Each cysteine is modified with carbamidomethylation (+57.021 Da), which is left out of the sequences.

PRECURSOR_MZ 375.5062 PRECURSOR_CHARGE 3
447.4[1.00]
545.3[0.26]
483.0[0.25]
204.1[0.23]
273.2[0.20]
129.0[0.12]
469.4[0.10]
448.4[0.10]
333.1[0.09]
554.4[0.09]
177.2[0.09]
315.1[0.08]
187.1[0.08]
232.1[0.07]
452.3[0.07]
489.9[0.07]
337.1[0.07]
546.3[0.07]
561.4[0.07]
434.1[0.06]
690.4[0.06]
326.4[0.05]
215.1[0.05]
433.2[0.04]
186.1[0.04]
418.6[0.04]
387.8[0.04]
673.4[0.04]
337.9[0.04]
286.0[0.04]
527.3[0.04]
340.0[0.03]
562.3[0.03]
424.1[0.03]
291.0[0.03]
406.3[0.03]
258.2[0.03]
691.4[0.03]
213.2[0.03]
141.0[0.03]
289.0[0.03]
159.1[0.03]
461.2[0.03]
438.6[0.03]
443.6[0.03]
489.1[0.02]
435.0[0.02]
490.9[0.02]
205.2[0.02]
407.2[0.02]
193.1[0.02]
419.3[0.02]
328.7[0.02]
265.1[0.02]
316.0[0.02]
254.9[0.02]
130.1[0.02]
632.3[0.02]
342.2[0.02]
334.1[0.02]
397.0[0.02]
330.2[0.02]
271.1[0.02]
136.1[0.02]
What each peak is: 129.0 = y1-18, 204.1 = y2 or a2, 232.1 = b2, 273.2 = y5^2+, 289.0 = b3, 315.1 = y3-18, 333.1 = y3, 447.4 = y8^2+, 483.0 = y9^2+, 545.3 = y5, 546.3 = y5 isotope, 673.4 = y6
Proposed peptide: CAGYKPDEGK
ID confidence: 0.99
Mods: only the fixed ones
Molecular formula: C47H73N13O17S
Precursor error: -0.0 ppm
Matched intensity: 55%
Cleavages seen: 6 of 9
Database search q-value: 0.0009
Protein's organism: Homo sapiens
Neutral mass: 1123.497 Da
Termini: one end was not made by the enzyme

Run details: The sample is from Homo sapiens. Sample details: material: plasma; extract: pull-down eluate, SDS-PAGE gel band, trypsin and chymotrypsin in-gel digest; fraction: gel spot 36. Digestion protease: trypsin. Setup: LTQ Orbitrap, CID. Fragment m/z values are accurate only to about 0.5.